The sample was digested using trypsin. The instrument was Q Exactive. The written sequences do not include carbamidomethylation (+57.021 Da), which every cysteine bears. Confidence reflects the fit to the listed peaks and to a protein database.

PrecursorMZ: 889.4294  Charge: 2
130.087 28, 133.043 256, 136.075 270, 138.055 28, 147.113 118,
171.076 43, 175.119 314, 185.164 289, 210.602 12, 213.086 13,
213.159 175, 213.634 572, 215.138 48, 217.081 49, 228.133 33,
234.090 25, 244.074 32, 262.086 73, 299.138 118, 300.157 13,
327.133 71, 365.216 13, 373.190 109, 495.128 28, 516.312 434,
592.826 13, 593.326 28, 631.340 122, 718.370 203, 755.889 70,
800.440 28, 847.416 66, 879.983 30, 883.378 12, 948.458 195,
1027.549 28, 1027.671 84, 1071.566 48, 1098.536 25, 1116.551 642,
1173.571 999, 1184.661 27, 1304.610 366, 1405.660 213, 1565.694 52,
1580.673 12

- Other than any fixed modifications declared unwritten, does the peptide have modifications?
  No reportable modification.

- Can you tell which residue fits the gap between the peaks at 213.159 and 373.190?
  Observed 160.031, residue mass 160.031, matched to cysteine (C) with carbamidomethylation.

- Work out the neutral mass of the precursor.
  The m/z less the proton mass (1.00728), all multiplied by 2, is 1776.844 Da.

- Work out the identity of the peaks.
  175.119 is y1, 516.312 is y4, 631.340 is y5, 718.370 is y6, 847.416 is y7, 948.458 is y8, 1116.551 is y10, 1173.571 is y11, 1304.610 is y12, 1405.660 is y13, 1565.694 is y14, 213.159 is b2, 373.190 is b3, 1098.536 is y10-H2O, 185.164 is a2, 217.081 is internal ES, 234.090 is internal CT-CO, 244.074 is internal CT-H2O, 262.086 is internal CT, 133.043 is imm(C(cam))

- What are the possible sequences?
  1) IVCTMGPATESDEVLR 99%

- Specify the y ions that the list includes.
  y1, y4, y5, y6, y7, y8, y10, y11, y12, y13 and y14.

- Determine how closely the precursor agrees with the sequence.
  The calculated m/z comes out at 889.4266, for an error of +3.2 ppm.

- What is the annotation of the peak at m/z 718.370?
  You are looking at y6 at m/z 718.370, which corresponds to the last 6 residues (SDEVLR), charge 1+.

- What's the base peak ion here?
  That peak, m/z 1173.571, is y11: the last 11 residues (GPATESDEVLR), charge 1+.